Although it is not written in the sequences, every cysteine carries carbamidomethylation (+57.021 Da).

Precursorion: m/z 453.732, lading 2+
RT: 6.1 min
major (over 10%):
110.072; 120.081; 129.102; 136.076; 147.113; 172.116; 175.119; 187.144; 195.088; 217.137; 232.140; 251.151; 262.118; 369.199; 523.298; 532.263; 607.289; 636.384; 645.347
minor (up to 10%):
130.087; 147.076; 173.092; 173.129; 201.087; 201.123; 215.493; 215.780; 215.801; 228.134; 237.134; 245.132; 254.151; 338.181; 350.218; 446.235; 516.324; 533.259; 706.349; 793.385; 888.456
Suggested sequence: GGFLYHGR - confident
Elemental formula: C42H59N13O10; Share of listed intensity explained: 53%; Bonds covered: 5 of 7; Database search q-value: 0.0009; Protein's organism: Brachypodium distachyon; Observed mass: 905.449 Da; Residues the ladder does not order: G1-F3
Peaks accounted for: 175.12 y1, 232.14 y2, 369.20 y3, 532.26 y4, 645.35 y5, 262.12 b3, 195.09 internal-HG, 110.07 immonium H, 120.08 immonium F, 136.08 immonium Y

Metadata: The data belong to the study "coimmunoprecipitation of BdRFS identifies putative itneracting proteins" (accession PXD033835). Source organism: Brachypodium distachyon. The study looks for proteins that interact with the Brachypodium distachyon Regulator of Stress and Flowering protein (BdRFS) in healthy leaf tissue. An N-terminally His-SUMO-tagged BdRFS, truncated by its first 45 residues to make it soluble, was used as bait for co-immunoprecipitation, and the eluted proteins were identified by LC-MS/MS. Sample details: material: leaf; health: healthy; extract: co-immunoprecipitation eluate, in-gel trypsin digest. The digestion used trypsin. Mass spectrometer: Q Exactive HF. Fragmentation method: HCD.